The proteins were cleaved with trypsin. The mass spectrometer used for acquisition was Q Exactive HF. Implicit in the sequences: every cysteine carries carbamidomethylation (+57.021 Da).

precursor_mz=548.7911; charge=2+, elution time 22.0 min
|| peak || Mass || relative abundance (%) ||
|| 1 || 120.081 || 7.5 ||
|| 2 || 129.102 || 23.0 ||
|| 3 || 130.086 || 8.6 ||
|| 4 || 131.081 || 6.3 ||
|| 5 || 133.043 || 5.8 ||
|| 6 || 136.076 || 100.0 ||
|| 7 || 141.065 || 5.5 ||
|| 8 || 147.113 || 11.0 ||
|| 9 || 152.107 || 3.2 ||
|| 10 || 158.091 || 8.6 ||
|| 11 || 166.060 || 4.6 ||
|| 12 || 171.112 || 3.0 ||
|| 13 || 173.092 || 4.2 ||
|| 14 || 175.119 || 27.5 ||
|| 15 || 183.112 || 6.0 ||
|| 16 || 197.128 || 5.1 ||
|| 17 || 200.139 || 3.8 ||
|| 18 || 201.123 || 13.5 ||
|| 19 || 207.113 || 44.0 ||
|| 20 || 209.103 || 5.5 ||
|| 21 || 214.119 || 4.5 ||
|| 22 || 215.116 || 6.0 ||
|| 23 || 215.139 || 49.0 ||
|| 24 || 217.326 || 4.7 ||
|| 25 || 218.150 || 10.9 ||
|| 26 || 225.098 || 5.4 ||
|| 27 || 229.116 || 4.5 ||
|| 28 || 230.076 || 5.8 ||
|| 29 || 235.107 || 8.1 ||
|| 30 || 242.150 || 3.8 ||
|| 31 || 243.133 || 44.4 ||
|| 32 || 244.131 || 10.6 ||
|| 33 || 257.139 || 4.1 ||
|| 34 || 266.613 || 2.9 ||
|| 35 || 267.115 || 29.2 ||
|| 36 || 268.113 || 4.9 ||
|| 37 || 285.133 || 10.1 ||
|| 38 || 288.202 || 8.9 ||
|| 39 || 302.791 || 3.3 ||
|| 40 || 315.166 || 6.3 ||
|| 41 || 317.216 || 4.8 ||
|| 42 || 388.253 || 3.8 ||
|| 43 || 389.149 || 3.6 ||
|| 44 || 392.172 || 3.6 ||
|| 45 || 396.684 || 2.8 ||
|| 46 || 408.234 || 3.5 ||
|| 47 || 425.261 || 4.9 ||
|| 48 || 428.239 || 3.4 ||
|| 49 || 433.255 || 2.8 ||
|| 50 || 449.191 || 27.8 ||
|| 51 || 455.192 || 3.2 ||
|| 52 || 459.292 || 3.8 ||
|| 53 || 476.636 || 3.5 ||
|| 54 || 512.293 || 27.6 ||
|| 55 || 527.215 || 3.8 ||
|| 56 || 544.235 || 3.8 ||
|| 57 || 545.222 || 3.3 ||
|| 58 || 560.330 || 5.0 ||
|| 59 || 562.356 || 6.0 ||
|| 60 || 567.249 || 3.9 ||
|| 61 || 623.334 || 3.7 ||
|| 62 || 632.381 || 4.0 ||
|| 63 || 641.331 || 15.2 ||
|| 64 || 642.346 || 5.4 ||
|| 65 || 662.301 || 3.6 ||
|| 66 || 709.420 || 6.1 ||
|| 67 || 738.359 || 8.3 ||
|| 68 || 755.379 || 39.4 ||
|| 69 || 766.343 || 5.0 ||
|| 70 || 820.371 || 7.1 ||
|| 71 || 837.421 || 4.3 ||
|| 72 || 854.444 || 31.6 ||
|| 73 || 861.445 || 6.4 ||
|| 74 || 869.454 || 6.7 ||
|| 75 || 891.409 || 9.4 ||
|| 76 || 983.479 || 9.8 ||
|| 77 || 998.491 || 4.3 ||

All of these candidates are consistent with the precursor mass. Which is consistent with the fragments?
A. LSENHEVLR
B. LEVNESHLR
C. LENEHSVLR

Option B, LEVNESHLR.

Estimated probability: 99%
Peak labels: 158.091 -> y1-NH3, 175.119 -> y1, 215.139 -> a2, 243.133 -> b2, 288.202 -> y2, 408.234 -> y3-NH3, 425.261 -> y3, 512.293 -> y4, 641.331 -> y5, 738.359 -> y6-NH3, 755.379 -> y6, 837.421 -> y7-NH3, 854.444 -> y7, 983.479 -> y8